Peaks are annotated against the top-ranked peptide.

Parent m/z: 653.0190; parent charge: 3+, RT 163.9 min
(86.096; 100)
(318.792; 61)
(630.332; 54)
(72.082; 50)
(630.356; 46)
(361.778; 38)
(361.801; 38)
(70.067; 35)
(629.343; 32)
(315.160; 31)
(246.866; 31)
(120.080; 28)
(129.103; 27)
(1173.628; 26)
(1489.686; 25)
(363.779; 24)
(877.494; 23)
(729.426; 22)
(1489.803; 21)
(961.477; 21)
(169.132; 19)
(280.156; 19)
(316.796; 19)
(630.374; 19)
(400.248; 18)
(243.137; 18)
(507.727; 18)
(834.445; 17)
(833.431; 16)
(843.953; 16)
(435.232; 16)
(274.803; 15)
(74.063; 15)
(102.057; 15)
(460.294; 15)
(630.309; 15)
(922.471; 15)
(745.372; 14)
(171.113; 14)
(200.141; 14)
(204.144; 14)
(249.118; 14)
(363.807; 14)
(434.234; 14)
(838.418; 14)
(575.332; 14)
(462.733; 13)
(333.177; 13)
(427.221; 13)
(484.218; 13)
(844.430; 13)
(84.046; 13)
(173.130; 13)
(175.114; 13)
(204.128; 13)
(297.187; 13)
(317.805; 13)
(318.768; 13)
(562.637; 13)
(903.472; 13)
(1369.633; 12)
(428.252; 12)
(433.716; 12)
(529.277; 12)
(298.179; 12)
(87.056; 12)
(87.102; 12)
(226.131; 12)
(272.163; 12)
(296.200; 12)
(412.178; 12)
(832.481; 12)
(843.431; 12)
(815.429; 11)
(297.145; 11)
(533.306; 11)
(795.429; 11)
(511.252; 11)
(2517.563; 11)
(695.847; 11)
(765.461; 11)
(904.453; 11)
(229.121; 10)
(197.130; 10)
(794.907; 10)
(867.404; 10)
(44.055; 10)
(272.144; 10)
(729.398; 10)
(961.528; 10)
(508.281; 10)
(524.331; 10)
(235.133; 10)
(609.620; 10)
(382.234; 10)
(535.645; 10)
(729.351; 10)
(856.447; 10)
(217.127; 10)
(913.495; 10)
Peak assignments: 204.128 y2 | 460.294 y4 | 575.332 y5 | 832.481 y8 | 961.477 y9 | 695.847 y14++ | 1489.803 y15 | 745.372 y15++ | 794.907 y16++ | 843.431 y17++ | 562.637 y17+++ | 922.471 y19++ | 171.113 b2 | 272.163 b3 | 129.103 y1-H2O | 315.160 y3-NH3 | 815.429 y8-NH3 | 629.343 y13-H2O++ | 834.445 y17-H2O++ | 913.495 y19-H2O++ | 296.200 int(PVV) | 298.179 int(TPV) | 70.067 Imm-P | 72.082 Imm-V | 74.063 Imm-T | 84.046 Imm-E-H2O | 86.096 Imm-L/I | 102.057 Imm-E | 87.102 Imm-L/I 13C
Likeliest peptide: IGTPVVDGASVEGTVDKQGK (prob. 99%)
Modifications: none
Formula: C83H141N23O31
Calculated mass: 1956.0164 Da
Intensity explained: 33%
Bond coverage: 11 of 19
Observed mass: 1956.035 Da

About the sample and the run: Experimental condition: organism: Lactobacillus reuteri; strain: ATCC 23272; material: cell pellet; time: 60 h growth; medium: MRS broth, anaerobic. The proteins had been digested by trypsin. The experiment used TripleTOF 5600 as its mass spectrometer.